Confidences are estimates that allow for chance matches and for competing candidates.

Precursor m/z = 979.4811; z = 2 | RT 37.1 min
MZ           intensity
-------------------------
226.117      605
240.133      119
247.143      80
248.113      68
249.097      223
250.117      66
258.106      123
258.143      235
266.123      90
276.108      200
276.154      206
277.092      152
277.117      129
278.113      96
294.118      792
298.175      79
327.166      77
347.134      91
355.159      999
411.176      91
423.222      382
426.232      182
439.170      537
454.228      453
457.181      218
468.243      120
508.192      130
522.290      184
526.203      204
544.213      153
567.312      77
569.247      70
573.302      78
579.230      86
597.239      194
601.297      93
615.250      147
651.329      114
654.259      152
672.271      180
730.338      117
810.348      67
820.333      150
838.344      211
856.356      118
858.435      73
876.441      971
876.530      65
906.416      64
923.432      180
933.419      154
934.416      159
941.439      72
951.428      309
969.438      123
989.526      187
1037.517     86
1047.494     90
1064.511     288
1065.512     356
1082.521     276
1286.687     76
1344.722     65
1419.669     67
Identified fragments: 276.15 = y2 +EK, 423.22 = y3 +F, 522.29 = y4 +V, 651.33 = y5 +E, 876.44 = y7 +PQ, 989.53 = y8 +L, 1286.69 = y11 +PSI, 294.12 = b2 +(ac)-HN, 457.18 = b3 +Y, 544.21 = b4 +S, 615.25 = b5 +A, 672.27 = b6 +G, 856.36 = b8 +PS, 969.44 = b9 +I, 1082.52 = b10 +L, 258.14 = y2-H2O, 858.44 = y7-H2O, 276.11 = b2-H2O, 277.09 = b2-NH3, 439.17 = b3-H2O, 526.20 = b4-H2O, 597.24 = b5-H2O, 654.26 = b6-H2O, 838.34 = b8-H2O, 951.43 = b9-H2O, 1064.51 = b10-H2O, 266.12 = a2, 941.44 = a9, 226.12 = int(PQ), 247.14 = int(VF), 250.12 = int(NY-CO), 258.11 = int(QE), 277.12 = int(FE), 278.11 = int(NY), 298.18 = int(PSI), 355.16 = int(PQE), 454.23 = int(PQEV), 468.24 = int(LPQE), 601.30 = int(PQEVF), 730.34 = int(PQEVFE), 1065.51 = b10-H2O 13C
Leading candidate: (ac)-HNYSAGPSILPQEVFEK
Conf.: 0.75
Other candidates: anything else - 0.25

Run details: Sampled organism(s): Flavobacterium johnsoniae UW101. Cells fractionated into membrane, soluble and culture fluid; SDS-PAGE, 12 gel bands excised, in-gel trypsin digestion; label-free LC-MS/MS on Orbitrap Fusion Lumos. Protease: trypsin. The instrument in this experiment was Orbitrap Fusion Lumos.